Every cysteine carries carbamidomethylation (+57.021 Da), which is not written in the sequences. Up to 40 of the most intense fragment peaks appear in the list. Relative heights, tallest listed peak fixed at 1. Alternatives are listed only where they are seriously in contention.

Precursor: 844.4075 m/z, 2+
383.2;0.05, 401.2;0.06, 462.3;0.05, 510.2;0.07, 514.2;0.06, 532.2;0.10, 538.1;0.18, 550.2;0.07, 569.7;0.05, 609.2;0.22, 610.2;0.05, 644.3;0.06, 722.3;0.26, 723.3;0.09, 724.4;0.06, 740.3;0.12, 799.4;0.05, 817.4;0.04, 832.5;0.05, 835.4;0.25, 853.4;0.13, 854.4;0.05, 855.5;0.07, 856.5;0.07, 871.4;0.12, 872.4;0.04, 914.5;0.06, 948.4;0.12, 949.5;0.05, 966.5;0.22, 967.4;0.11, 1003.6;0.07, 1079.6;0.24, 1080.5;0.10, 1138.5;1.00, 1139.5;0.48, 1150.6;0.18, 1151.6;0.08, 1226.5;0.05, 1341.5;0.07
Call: MSMSLPGLFQATNYK (confidence 0.60); alternatively another sequence or form (confidence 0.40)
Fragment matches: 871.4 = y7, 1138.5 = y10, 569.7 = y10^2+, 550.2 = b5, 817.4 = b8, 853.4 = y7-H2O, 966.5 = y8-H2O, 532.2 = b5-H2O, 799.4 = b8-H2O, 835.4 = p-H2O^2+, 872.4 = y7 isotope, 967.4 = y8-H2O isotope, 1139.5 = y10 isotope

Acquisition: Sample organism: Magallana gigas. Recorded for this sample: material: gill mitochondria; extract: phosphoprotein-enriched mitochondrial proteins. The protease here was trypsin. Fragment masses are of low resolution, good to about 0.5 m/z.